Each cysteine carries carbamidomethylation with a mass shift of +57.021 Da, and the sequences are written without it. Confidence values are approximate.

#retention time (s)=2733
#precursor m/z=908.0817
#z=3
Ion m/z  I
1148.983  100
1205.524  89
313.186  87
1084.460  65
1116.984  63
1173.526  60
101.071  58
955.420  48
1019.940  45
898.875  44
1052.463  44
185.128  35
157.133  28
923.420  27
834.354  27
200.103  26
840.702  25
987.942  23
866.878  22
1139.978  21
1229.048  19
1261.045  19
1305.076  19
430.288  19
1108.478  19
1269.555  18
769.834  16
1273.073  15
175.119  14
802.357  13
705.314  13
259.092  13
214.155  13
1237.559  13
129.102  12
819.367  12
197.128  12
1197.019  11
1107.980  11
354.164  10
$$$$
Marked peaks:
Q immonium	101.071
a2	157.133
y1	175.119
b2	185.128
int(AQ)	200.103
int(EE)	259.092
b3	313.186
y3	430.288
y12^2	705.314
y13^2	769.834
y14-CH4SO^2	802.357
y14^2	834.354
y15-CH4SO^2	866.878
y15^2	898.875
y16-CH4SO^2	923.420
y16^2	955.420
y17-CH4SO^2	987.942
y17^2	1019.940
y18-CH4SO^2	1052.463
y18^2	1084.460
y19-CH4SO^2	1116.984
y19-H2O^2	1139.978
y19^2	1148.983
y20-CH4SO^2	1173.526
y20-NH3^2	1197.019
y20^2	1205.524
y21-CH4SO^2	1237.559
y21-NH3^2	1261.045
y21^2	1269.555
y22-CH4SO^2	1273.073
y22^2	1305.076
Peptide candidates:
1. IAQLEEELEEEQGNMEAM(ox)SDRVR [0.50]
2. IAQLEEELEEEQGNM(ox)EAMSDRVR [0.50]
Protein: Myosin-11 (MYH11, P35749) | Location: 1738-1760 | Organism: Homo sapiens | Observed mass: 2721.223 Da

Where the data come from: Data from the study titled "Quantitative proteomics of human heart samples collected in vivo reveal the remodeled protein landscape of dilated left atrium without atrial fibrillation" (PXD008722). Species sampled: Homo sapiens. Recorded for this sample: material: right atrium biopsy; clinical group: mitral valve regurgitation; fraction: 3. Protease for the digest: trypsin. Data were collected with HCD fragmentation on Q Exactive.